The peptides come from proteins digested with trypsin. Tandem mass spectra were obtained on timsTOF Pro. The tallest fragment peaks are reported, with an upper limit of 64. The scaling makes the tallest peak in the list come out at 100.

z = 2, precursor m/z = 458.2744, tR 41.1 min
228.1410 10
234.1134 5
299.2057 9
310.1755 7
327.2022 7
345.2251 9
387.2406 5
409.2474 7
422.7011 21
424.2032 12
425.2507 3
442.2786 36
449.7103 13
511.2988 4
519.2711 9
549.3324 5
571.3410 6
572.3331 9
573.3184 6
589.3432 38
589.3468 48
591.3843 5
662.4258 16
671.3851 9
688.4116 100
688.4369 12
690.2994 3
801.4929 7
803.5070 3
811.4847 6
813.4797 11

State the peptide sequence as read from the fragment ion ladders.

The precursor appears at m/z 458.2744 with charge 2+; its neutral mass is 914.534 Da.

We read the y series from the C-terminus, starting from water plus a proton (19.018):
y ion 345.2251: +326.2073 = a stretch that the mass alone does not identify
y ion 442.2786: +97.0535 = P
y ion 589.3468: +147.0682 = F
y ion 688.4116: +99.0648 = V
y ion 801.4929: +113.0813 = L/I
Intact peptide (MH+) less the final y ion: 114.05 = N

What the steps support is NLVFP[326.2073 Da]; they leave the rest open. L = Leu or Ile.

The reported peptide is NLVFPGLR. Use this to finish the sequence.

The gap of 326.2073 is GLR, calculated 326.207.
Total: 914.534 Da calculated, 914.534 Da from the precursor.

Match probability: 0.99
Peaks accounted for:
345.2251  y3 +GLR
442.2786  y4 +P
589.3468  y5 +F
688.4116  y6 +V
801.4929  y7 +L
327.2022  b3 +NLV
425.2507  y4-NH3
671.3851  y6-NH3
310.1755  b3-NH3
299.2057  a3